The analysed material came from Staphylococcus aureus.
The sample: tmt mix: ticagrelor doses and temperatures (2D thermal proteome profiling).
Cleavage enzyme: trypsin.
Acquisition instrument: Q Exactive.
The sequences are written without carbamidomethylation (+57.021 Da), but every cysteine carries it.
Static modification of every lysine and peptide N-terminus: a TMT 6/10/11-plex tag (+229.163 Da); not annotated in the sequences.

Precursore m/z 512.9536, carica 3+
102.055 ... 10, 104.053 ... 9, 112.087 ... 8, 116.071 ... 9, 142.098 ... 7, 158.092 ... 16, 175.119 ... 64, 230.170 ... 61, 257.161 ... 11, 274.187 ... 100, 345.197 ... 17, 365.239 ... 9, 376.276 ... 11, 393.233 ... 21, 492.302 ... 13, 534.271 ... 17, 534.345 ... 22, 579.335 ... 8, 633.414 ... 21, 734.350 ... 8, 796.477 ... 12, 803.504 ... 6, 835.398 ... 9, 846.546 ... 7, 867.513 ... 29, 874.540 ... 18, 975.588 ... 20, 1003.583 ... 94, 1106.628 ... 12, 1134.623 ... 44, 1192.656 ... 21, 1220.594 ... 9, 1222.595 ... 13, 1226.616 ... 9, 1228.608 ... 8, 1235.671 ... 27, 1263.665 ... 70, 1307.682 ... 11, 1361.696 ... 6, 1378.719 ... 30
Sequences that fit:
- DKTAEMEVR (99%)
Formula: C59[13C]8H115N15[15N]2O21S
Bonds covered: 8 of 8
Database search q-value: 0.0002
Measured neutral mass: 1535.839 Da
Residues the ladder does not order: none
Ions assigned:
- 102.055: Imm-E
- 104.053: Imm-M
- 112.087: Imm-R-NH3
- 158.092: y1-NH3+
- 175.119: y1+
- 230.170: intact tag
- 257.161: y2-NH3+
- 274.187: y2+
- 345.197: b1+
- 534.271: y4+
- 734.350: y6+
- 803.504: b3+
- 835.398: y7+
- 846.546: a4+
- 874.540: b4+
- 975.588: a5+
- 1003.583: b5+
- 1106.628: a6+
- 1134.623: b6+
- 1192.656: y8+
- 1235.671: a7+
- 1263.665: b7+